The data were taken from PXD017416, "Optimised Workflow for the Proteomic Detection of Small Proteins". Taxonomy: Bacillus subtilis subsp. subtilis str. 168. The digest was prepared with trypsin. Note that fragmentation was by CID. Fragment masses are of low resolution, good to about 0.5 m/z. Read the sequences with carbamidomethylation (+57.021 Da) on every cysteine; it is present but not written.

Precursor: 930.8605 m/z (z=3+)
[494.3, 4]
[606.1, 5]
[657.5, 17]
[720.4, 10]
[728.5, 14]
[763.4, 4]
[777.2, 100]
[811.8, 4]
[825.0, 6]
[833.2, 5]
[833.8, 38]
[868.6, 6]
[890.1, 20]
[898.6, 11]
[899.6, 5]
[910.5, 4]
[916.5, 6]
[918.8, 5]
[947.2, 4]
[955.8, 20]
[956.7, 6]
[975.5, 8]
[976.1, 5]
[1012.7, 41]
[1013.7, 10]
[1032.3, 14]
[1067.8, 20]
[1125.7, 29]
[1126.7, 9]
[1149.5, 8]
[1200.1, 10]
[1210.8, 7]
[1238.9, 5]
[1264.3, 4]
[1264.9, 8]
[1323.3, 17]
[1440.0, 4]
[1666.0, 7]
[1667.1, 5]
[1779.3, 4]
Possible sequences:
#1 [+43.0058]-IGVIESLLDKVDNLIIGGGLAYTFVK (30%)
#2 IGVIESLLDK[+43.0058]VDNLIIGGGLAYTFVK (20%)
Observed mass: 2789.560 Da
Interpreted peaks (best match): 494.3 (y4) | 606.1 (b11^2) | 657.5 (y5) | 720.4 (b13^2) | 728.5 (y6) | 777.2 (b14^2) | 833.8 (b15^2) | 868.6 (b8) | 890.1 (b16^2) | 898.6 (y8) | 899.6 (y8+i) | 918.8 (b17^2) | 947.2 (b18^2) | 955.8 (y9) | 956.7 (y9+i) | 975.5 (b19^2) | 1012.7 (y10) | 1013.7 (y10+i) | 1032.3 (b20^2) | 1067.8 (b21^2) | 1125.7 (y11) | 1126.7 (y11+i) | 1149.5 (b22^2) | 1200.1 (b23^2) | 1210.8 (b11) | 1238.9 (y12) | 1264.3 (b24-H2O^2) | 1440.0 (b13) | 1666.0 (b15) | 1667.1 (b15+i) | 1779.3 (b16)